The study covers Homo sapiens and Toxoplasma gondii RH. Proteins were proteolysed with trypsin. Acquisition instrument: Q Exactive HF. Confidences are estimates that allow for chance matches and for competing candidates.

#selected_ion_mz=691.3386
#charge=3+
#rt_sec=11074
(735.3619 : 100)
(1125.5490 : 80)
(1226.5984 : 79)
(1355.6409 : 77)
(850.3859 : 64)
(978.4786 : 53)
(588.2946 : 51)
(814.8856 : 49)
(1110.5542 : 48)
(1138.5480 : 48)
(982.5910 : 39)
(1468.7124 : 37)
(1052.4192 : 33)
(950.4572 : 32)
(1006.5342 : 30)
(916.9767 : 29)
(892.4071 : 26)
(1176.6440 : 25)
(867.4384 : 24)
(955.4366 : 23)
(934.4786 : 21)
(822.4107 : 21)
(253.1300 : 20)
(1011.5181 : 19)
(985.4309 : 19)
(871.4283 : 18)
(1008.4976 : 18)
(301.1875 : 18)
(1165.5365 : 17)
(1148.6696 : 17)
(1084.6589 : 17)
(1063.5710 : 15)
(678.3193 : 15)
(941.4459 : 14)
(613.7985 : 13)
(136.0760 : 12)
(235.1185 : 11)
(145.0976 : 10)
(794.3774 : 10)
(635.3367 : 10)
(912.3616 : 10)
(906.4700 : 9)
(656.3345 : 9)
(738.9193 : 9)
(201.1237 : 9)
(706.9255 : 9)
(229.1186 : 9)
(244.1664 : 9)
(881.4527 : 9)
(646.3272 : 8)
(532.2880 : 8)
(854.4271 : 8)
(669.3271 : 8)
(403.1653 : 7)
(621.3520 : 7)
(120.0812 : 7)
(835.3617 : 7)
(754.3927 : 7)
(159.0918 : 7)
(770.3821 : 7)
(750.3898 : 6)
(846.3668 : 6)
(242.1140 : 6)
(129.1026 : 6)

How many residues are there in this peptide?
Residues: 18.

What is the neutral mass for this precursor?
2070.994 Da, calculated as (m/z − 1.00728) × 3.

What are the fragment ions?
588.29 [y5]; 735.36 [y6]; 850.39 [y7]; 978.48 [y8]; 1125.55 [y9]; 1226.60 [y10]; 613.80 [y10^2+]; 1355.64 [y11]; 678.32 [y11^2+]; 1468.71 [y12]; 814.89 [y13^2+]; 871.43 [y14^2+]; 950.46 [y16^2+]; 669.33 [b12^2+]; 941.45 [y16-H2O^2+]; 145.10 [a2]; 403.17 [internal C(cam)LE]; 120.08 [immonium F]

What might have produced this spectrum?
  TAGTIC(cam)LETFKDFPQMGR: secure

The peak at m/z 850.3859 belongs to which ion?
m/z 850.3859 is y7: the last 7 residues (DFPQMGR), charge 1+.

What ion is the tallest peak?
You are looking at y6 at m/z 735.3619, which corresponds to the last 6 residues (FPQMGR), charge 1+.

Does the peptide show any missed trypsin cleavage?
The missed-cleavage count is 1, with no cut after K11.